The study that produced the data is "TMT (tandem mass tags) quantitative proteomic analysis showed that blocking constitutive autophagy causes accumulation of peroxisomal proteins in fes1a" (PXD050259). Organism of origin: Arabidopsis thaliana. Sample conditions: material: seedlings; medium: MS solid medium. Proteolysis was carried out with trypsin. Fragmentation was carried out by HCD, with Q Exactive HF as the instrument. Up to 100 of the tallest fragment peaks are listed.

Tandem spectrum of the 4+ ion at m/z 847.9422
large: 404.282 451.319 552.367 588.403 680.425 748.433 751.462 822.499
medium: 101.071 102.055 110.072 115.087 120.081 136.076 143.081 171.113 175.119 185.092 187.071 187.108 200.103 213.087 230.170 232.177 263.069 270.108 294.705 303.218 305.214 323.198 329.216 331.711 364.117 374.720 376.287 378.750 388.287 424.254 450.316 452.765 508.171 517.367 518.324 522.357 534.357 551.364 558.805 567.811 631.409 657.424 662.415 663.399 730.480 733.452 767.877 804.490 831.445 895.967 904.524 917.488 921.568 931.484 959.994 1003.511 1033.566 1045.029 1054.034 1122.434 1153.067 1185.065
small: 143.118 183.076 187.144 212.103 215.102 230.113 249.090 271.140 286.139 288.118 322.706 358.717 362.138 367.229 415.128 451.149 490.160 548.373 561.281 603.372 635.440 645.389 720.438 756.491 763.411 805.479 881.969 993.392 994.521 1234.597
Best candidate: [TMTpro]-VIAC[Carbamidomethyl]VGETLEEREAGSTM[Oxidation]DVVAAQTK[TMTpro] [0.99]
PTMs: a TMTpro tag on the N-terminus, carbamidomethylation on C4, oxidation on M18 and a TMTpro tag on K26
Elemental formula: C130[13C]14H244N34[15N]4O50S2
Bond coverage: 19 of 25
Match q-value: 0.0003
From protein: Triosephosphate isomerase, cytosolic (CTIMC, P48491)
Species: Arabidopsis thaliana
Observed mass: 3387.740 Da
Labelled peaks: y1 at 451.319, y2 at 552.367, y3 at 680.425, y4 at 751.462, y5 at 822.499, y6 at 921.568, b1 at 404.282, b2 at 517.367, b3 at 588.403, b4 at 748.433, b6 at 904.524, b7 at 1033.566, b12^2+ at 831.445, b13^2+ at 895.967, b14^2+ at 931.484, b15^2+ at 959.994, b16^2+ at 1003.511, b17^2+ at 1054.034, b19^2+ at 1185.065, b20^2+ at 1234.597, y2-H2O at 534.357, y3-H2O at 662.415, y3-NH3 at 663.399, y3-H2O^2+ at 331.711, y4-H2O at 733.452, y4-H2O^2+ at 367.229, y5-H2O at 804.490, y5-NH3 at 805.479, b17-H2O^2+ at 1045.029, a1 at 376.287, a4 at 720.438, internal AA-CO at 115.087, internal AA at 143.081, internal VA-CO at 143.118, internal VA at 171.113, internal GE at 187.071, internal DV-CO at 187.108, internal AQ at 200.103, internal QT-H2O at 212.103, internal DV at 215.102, internal QT at 230.113, internal TM[Oxidation] at 249.090, internal M[Oxidation]D at 263.069, internal GET-H2O at 270.108, internal AAQ at 271.140, internal VGE at 286.139, internal GET at 288.118, internal M[Oxidation]DV at 362.138, internal TM[Oxidation]D at 364.117, internal STM[Oxidation]D at 451.149, imm(Q) at 101.071, imm(E) at 102.055, whole tag at 305.214